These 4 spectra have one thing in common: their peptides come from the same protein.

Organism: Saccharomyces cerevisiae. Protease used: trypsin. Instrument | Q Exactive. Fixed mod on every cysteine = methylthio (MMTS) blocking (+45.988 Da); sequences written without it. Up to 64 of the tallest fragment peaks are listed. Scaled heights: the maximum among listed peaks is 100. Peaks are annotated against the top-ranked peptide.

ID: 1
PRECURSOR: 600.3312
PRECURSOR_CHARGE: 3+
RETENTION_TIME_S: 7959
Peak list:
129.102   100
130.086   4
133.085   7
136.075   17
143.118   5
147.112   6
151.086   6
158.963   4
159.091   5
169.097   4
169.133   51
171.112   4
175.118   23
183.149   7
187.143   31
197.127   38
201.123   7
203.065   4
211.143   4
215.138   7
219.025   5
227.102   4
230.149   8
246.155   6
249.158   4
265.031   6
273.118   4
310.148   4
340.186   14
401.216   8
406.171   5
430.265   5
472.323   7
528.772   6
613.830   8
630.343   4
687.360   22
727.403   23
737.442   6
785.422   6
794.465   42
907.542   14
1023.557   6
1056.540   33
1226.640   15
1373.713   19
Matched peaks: 175.118 y1, 230.149 b2, 246.155 y2, 401.216 internal PVFG, 472.323 y4, 528.772 y9^2, 613.830 y11^2, 687.360 y12^2, 737.442 y6, 785.422 y14^2, 794.465 y7, 907.542 y8, 1056.540 y9, 1226.640 y11, 1373.713 y12
Candidates, best first:
#1 KTPVFGICLGHQLIAR: 99%

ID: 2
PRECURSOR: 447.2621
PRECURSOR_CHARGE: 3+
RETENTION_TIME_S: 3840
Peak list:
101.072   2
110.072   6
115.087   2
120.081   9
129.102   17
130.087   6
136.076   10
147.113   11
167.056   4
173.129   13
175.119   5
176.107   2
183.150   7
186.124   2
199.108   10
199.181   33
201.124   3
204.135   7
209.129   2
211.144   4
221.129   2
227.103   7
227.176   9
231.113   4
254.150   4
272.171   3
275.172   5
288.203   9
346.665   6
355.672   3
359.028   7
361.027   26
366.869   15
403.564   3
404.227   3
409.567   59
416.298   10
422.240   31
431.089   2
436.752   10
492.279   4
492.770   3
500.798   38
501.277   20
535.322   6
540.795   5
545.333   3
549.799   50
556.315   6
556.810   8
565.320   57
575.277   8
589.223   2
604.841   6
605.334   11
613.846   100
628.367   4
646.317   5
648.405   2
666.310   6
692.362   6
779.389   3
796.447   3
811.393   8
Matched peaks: 129.102 y1-H2O, 130.087 y1-NH3, 147.113 y1, 183.150 a2, 211.144 b2, 409.567 y10^3, 416.298 y3, 492.279 b5-H2O, 500.798 y8^2, 556.315 y9-H2O^2, 556.810 y9-NH3^2, 565.320 y9^2, 604.841 y10-H2O^2, 605.334 y10-NH3^2, 613.846 y10^2
Candidates, best first:
#1 LPEGLREELRK: 99%

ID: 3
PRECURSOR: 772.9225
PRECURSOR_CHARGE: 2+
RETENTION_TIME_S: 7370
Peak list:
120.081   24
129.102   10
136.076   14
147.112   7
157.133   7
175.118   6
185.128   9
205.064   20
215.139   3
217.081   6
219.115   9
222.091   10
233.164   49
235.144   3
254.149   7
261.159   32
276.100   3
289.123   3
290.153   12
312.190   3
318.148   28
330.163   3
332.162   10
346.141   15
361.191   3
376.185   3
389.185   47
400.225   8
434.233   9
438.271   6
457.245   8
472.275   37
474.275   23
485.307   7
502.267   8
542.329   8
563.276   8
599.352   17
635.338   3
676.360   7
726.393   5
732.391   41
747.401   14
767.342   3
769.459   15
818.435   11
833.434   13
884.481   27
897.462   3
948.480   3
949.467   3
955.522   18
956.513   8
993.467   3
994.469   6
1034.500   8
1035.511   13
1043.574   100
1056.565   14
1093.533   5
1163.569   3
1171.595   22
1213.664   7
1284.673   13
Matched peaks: 129.102 y1-H2O, 136.076 immonium Y, 147.112 y1, 157.133 a2, 185.128 b2, 312.190 internal PLT, 318.148 internal IM(ox)G, 332.162 b3, 361.191 a4, 389.185 b4, 438.271 b5-CH4SO, 457.245 internal PYPV, 472.275 y4, 474.275 a5, 502.267 b5, 635.338 y5, 732.391 y6, 833.434 y7, 1043.574 y9
Candidates, best first:
#1 AIM(ox)GLPLTPYPVEK: 99%

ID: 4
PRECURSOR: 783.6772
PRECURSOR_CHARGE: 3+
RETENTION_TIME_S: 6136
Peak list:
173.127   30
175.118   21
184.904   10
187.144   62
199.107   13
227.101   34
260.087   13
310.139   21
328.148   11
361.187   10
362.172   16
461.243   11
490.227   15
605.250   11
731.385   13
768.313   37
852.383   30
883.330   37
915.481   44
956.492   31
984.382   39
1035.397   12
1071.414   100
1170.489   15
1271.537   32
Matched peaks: 175.118 y1, 187.144 a2, 199.107 internal PE-CO, 227.101 internal PE, 310.139 internal PET-H2O, 328.148 internal PET, 361.187 y3, 362.172 b3, 461.243 b4, 490.227 y4, 605.250 y5, 768.313 y6, 852.383 b7, 883.330 y7, 984.382 y8, 1071.414 y9, 1170.489 y10, 1271.537 y11
Candidates, best first:
#1 TIM(ox)VNYNPETVSTDYDEADR: 99%

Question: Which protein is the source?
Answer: Multifunctional protein URA2 (URA2, P07259).